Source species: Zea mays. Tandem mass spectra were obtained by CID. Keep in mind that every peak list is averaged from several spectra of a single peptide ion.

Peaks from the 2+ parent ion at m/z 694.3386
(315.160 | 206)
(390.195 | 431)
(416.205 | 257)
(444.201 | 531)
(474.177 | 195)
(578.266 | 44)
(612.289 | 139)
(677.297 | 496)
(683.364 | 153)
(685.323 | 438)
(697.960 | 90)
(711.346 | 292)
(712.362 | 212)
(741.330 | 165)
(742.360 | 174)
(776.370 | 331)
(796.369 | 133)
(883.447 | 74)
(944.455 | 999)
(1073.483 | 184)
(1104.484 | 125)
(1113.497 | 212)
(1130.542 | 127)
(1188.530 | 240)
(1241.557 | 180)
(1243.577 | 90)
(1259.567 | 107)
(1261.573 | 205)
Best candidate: KADEPAVTADDAGK (very high, 99%)
Mods: none; Monoisotopic mass: 1386.6627 Da; Order not shown by the fragments: P5-A6, T8-A9, A12-G13
Peak assignments:
(315.160 | 206) b3
(390.195 | 431) y4
(416.205 | 257) a4
(444.201 | 531) b4
(474.177 | 195) ?
(578.266 | 44) ?
(612.289 | 139) b6
(677.297 | 496) y7
(683.364 | 153) a7
(685.323 | 438) prec-H2O^2
(697.960 | 90) ?
(711.346 | 292) b7
(712.362 | 212) ?
(741.330 | 165) ?
(742.360 | 174) ?
(776.370 | 331) y8
(796.369 | 133) ?
(883.447 | 74) b9
(944.455 | 999) y10
(1073.483 | 184) y11
(1104.484 | 125) ?
(1113.497 | 212) b11
(1130.542 | 127) ?
(1188.530 | 240) y12
(1241.557 | 180) b13
(1243.577 | 90) ?
(1259.567 | 107) y13
(1261.573 | 205) ?